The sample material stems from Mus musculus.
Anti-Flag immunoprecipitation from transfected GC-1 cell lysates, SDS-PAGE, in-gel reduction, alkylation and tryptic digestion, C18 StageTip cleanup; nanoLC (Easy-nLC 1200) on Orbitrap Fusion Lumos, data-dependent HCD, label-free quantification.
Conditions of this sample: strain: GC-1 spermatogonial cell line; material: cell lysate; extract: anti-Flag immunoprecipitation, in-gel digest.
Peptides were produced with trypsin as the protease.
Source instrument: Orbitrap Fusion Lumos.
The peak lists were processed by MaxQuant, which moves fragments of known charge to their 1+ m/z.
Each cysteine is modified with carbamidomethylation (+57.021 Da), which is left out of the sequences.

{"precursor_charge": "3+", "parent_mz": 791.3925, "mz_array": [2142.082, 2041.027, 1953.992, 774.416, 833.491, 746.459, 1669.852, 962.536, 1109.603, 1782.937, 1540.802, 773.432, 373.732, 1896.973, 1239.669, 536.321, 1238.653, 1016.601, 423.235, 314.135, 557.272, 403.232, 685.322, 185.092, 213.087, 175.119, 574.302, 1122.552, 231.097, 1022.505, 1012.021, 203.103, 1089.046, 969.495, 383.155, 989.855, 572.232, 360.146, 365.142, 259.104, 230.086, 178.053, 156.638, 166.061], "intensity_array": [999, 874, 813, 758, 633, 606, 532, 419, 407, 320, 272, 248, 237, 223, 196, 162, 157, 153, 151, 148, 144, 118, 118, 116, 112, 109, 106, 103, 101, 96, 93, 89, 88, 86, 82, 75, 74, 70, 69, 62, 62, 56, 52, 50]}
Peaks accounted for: 175.119: y_1, 185.092: int(SP), 203.103: a_2, 213.087: b_2-H2O, 231.097: b_2, 259.104: int(SGN), 314.135: b_3-H2O, 373.732: y_6^2+, 423.235: y_3, 536.321: y_4, 572.232: b_6-H2O, 685.322: b_7-H2O, 746.459: y_6, 833.491: y_7, 962.536: y_8, 1012.021: y_18-H2O^2+, 1109.603: y_9, 1238.653: y_10, 1540.802: y_13, 1669.852: y_14, 1782.937: y_15, 1896.973: y_16, 1953.992: y_17, 2041.027: y_18, 2142.082: y_19
Ranking:
1. ETTSGNLESSKEFESPLLFTR (almost certain, 99%)
Modified residues: none; Theoretical neutral mass: 2371.1543 Da; Mass error: +0.6 ppm; Bond coverage: 15 of 20; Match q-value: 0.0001; Taxon: Mus musculus; Observed mass: 2371.156 Da; Residues whose order the peaks leave open: E1-T2, S9-K11, P16-L17, F19-T20